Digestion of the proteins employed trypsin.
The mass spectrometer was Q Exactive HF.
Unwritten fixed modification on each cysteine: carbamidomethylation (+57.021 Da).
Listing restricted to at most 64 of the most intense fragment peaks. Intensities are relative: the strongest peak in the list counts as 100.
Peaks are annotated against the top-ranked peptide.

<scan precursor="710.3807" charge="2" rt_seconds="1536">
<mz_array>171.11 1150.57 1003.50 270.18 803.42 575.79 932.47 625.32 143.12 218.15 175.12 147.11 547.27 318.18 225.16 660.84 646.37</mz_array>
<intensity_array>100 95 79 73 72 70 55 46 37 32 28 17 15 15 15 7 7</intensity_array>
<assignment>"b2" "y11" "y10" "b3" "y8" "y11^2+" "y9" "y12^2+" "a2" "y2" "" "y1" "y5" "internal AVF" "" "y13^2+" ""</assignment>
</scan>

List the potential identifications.
VAVFAEGAKAEEAK
Probability: 0.99
Runners-up: none found